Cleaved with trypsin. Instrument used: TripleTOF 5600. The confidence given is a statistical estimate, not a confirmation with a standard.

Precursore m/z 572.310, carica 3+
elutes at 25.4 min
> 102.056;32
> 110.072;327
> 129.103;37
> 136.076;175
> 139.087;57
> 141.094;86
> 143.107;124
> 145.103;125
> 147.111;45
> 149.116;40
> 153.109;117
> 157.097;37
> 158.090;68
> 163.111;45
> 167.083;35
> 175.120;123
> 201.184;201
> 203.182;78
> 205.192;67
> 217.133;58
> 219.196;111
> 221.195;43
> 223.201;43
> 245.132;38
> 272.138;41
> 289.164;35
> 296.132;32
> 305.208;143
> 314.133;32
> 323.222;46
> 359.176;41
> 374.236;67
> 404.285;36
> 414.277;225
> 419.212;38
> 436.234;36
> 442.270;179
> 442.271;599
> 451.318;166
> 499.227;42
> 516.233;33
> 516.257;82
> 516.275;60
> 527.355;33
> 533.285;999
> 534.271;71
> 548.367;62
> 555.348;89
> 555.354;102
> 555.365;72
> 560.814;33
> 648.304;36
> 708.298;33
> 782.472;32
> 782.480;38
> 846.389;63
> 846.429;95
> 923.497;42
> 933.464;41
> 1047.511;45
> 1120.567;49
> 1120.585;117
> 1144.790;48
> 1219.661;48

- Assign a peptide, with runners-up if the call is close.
  (+304.21)-HLLNSPTDPFNR, probability 99%

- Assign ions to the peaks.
  110.072: imm(H)
158.090: y1-NH3+
175.120: y1+
272.138: y2-NH3+
289.164: y2+
314.133: int PTD
414.277: a1+
419.212: y3-NH3+
436.234: y3+
442.271: b1+
516.257: y4-NH3+
527.355: a2+
533.285: y4+
555.354: b2+
648.304: y5+
782.480: b4+

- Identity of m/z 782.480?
  The peak at m/z 782.480 is assigned to b4+, which represents the first 4 residues (HLLN), charge 1+.